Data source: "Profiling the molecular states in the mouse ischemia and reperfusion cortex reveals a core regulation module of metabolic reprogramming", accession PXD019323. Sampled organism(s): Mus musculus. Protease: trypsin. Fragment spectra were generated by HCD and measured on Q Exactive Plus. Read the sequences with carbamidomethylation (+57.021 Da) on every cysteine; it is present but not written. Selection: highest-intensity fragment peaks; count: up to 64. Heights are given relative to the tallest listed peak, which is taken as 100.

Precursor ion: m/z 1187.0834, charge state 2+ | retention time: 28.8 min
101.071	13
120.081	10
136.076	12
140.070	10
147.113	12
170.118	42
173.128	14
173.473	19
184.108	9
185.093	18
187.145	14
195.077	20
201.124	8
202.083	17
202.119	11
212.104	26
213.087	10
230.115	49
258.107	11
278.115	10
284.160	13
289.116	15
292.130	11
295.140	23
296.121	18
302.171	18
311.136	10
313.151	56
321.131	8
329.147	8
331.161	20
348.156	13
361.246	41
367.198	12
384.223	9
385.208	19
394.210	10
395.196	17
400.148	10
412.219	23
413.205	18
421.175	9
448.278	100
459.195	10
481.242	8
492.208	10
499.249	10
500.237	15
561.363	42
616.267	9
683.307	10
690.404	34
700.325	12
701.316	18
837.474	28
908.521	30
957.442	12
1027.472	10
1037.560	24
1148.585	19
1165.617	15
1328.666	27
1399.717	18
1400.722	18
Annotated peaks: 147.113 (y1); 361.246 (y2); 448.278 (y3); 561.363 (y4); 690.404 (y5); 837.474 (y6); 908.521 (y7); 1037.560 (y8); 1165.617 (y9); 1328.666 (y10); 1399.717 (y11); 230.115 (b2); 331.161 (b3); 1148.585 (y9-17); 212.104 (b2-18); 213.087 (b2-17); 313.151 (b3-18); 412.219 (b4-18); 413.205 (b4-17); 499.249 (b5-18); 500.237 (b5-17); 700.325 (b7-18); 701.316 (b7-17); 957.442 (b9-17); 1027.472 (b10-18); 101.071 (a1); 202.119 (a2); 173.128 (int. TV-28); 201.124 (int. TV); 202.083 (int. SN); 258.107 (int. QE); 284.160 (int. SK(hib)-18); 289.116 (int. SNS); 292.130 (int. YQ); 302.171 (int. SK(hib)); 311.136 (int. QEA-18); 329.147 (int. QEA); 348.156 (int. EAF); 421.175 (int. YQE); 492.208 (int. AYQE); 120.081 (immonium F); 136.076 (immonium Y); 1400.722 (y11 iso1)
Potential peptides:
#1 QTTVSNSQQAYQEAFEISK(hib)K (probable, 85%)
Formula: C102H161N27O38; Calculated monoisotopic mass: 2372.1496 Da; Error: +1.1 ppm; Intensity explained: 74%; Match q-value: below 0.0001; Protein's organism: Mus musculus